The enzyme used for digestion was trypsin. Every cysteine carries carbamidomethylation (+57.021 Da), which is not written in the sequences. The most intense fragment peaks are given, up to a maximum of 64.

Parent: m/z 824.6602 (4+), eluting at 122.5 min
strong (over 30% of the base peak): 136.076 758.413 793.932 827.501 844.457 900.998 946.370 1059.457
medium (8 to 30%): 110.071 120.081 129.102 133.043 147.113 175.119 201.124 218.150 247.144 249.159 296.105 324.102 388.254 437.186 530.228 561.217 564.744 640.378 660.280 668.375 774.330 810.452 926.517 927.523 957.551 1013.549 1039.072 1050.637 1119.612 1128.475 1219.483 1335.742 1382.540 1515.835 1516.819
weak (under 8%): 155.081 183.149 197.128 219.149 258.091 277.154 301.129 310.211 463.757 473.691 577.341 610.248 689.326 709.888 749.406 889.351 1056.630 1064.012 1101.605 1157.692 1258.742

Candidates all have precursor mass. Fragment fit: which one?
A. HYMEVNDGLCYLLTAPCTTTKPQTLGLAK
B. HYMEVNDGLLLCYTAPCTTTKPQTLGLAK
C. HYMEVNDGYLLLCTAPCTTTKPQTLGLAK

HYMEVNDGLCYLLTAPCTTTKPQTLGLAK, candidate A. Matched b and y ions per candidate: 27 for A, 21 for B and 19 for C.

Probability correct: 0.99
Peaks accounted for:
imm. H 110.071
y1-18 129.102
imm. C(cam) 133.043
imm. Y 136.076
y1 147.113
y2-17 201.124
y2 218.150
int YL-28 249.159
int PC 258.091
int YL 277.154
int CY-28 296.105
b2 301.129
int CY 324.102
y4 388.254
int LCY 437.186
b8^2 473.691
b9^2 530.228
b4 561.217
b10^2 610.248
b5 660.280
int PCTTTK 689.326
y13^2 709.888
y14-18^2 749.406
y14^2 758.413
b6 774.330
y15^2 793.932
y8 827.501
y16^2 844.457
b7 889.351
y17^2 900.998
b8 946.370
y18^2 957.551
y19^2 1039.072
y10 1056.630
b9 1059.457
y11 1157.692
b10 1219.483
y12 1258.742
b11 1382.540
y14 1515.835